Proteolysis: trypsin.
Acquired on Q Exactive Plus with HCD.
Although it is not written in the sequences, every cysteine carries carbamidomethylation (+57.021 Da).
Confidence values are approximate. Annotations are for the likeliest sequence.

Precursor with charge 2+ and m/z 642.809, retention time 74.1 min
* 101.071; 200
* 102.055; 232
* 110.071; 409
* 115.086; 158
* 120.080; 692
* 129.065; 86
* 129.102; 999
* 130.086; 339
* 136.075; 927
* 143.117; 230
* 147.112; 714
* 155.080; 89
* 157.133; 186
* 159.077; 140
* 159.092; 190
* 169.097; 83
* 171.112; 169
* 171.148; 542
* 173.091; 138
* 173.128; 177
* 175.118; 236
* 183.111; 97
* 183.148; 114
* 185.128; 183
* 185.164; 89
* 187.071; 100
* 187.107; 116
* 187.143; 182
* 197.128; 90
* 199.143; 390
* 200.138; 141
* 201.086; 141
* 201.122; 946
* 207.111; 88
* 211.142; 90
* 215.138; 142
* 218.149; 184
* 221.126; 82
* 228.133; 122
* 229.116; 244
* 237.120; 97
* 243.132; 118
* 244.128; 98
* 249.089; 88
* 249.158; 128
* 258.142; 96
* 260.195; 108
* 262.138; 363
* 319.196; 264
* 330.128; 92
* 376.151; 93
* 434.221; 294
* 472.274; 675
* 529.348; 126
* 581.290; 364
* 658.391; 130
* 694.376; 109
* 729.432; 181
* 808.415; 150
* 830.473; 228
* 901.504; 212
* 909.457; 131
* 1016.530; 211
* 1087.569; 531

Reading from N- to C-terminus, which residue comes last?
It is lysine (K).

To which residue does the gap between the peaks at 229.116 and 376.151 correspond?
The match is methionine (M) with oxidation: gap 147.035, residue mass 147.035.

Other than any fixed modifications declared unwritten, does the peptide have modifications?
Yes. Modification(s): oxidation on M3 and deamidation on N8.

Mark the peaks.
mz,ion
147.112,y1 +K
218.149,y2 +A
319.196,y3 +T
434.221,y4 +N(deam)
581.290,y5 +F
694.376,y6 +I
808.415,y7 +N
909.457,y8 +T
229.116,b2 +DI
376.151,b3 +M(ox)
129.102,y1-H2O
130.086,y1-NH3
200.138,y2-H2O
201.122,a2
120.080,F immonium

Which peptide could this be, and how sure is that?
DIM(ox)TNIFN(deam)TAK
Est. probability: 99%

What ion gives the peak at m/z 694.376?
Peak at m/z 694.376, assigned y6: the last 6 residues (IFNTAK), charge 1+.